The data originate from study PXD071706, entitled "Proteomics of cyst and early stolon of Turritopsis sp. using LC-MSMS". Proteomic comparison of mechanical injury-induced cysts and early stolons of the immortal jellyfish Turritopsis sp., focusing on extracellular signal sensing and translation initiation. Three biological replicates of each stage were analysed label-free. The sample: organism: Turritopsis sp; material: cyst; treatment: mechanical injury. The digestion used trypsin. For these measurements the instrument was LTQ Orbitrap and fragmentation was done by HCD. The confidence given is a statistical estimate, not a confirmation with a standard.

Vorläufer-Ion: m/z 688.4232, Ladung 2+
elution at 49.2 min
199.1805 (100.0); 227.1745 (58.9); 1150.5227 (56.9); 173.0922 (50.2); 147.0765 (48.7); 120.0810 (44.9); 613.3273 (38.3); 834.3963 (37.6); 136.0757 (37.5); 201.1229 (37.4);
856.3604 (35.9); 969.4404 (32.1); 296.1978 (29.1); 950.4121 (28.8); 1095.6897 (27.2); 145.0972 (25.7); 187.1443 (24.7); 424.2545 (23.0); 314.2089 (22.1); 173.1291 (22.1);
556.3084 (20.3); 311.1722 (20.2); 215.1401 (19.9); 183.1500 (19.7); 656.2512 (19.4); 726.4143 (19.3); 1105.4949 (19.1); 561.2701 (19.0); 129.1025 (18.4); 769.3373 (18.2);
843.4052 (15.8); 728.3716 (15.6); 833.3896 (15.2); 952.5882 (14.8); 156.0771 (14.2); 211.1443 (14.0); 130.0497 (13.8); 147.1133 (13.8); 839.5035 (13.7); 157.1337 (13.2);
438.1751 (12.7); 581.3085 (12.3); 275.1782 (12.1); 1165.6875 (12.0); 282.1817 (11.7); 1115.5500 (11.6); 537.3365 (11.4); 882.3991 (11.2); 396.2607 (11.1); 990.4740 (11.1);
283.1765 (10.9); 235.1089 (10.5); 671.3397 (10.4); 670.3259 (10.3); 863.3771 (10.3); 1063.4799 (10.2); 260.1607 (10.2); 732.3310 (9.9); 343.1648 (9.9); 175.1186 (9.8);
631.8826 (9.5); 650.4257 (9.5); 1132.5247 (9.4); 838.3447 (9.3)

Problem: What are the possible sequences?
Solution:
#1 LPGGVLLIGPPGTGK (prob. 99%)

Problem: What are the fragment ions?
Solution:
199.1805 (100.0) [unassigned]; 227.1745 (58.9) [unassigned]; 1150.5227 (56.9) [unassigned]; 173.0922 (50.2) [unassigned]; 147.0765 (48.7) [unassigned]; 120.0810 (44.9) [unassigned]; 613.3273 (38.3) [y7]; 834.3963 (37.6) [unassigned]; 136.0757 (37.5) [unassigned]; 201.1229 (37.4) [unassigned];
856.3604 (35.9) [unassigned]; 969.4404 (32.1) [unassigned]; 296.1978 (29.1) [unassigned]; 950.4121 (28.8) [unassigned]; 1095.6897 (27.2) [unassigned]; 145.0972 (25.7) [unassigned]; 187.1443 (24.7) [unassigned]; 424.2545 (23.0) [b5]; 314.2089 (22.1) [unassigned]; 173.1291 (22.1) [unassigned];
556.3084 (20.3) [y6]; 311.1722 (20.2) [unassigned]; 215.1401 (19.9) [unassigned]; 183.1500 (19.7) [a2]; 656.2512 (19.4) [unassigned]; 726.4143 (19.3) [y8]; 1105.4949 (19.1) [unassigned]; 561.2701 (19.0) [unassigned]; 129.1025 (18.4) [y1-H2O]; 769.3373 (18.2) [unassigned];
843.4052 (15.8) [unassigned]; 728.3716 (15.6) [unassigned]; 833.3896 (15.2) [unassigned]; 952.5882 (14.8) [y10]; 156.0771 (14.2) [unassigned]; 211.1443 (14.0) [b2]; 130.0497 (13.8) [unassigned]; 147.1133 (13.8) [y1]; 839.5035 (13.7) [y9]; 157.1337 (13.2) [unassigned];
438.1751 (12.7) [unassigned]; 581.3085 (12.3) [unassigned]; 275.1782 (12.1) [unassigned]; 1165.6875 (12.0) [y13]; 282.1817 (11.7) [unassigned]; 1115.5500 (11.6) [unassigned]; 537.3365 (11.4) [b6]; 882.3991 (11.2) [unassigned]; 396.2607 (11.1) [a5]; 990.4740 (11.1) [unassigned];
283.1765 (10.9) [unassigned]; 235.1089 (10.5) [unassigned]; 671.3397 (10.4) [unassigned]; 670.3259 (10.3) [unassigned]; 863.3771 (10.3) [unassigned]; 1063.4799 (10.2) [unassigned]; 260.1607 (10.2) [unassigned]; 732.3310 (9.9) [unassigned]; 343.1648 (9.9) [unassigned]; 175.1186 (9.8) [unassigned];
631.8826 (9.5) [y14(2+)]; 650.4257 (9.5) [b7]; 1132.5247 (9.4) [unassigned]; 838.3447 (9.3) [unassigned]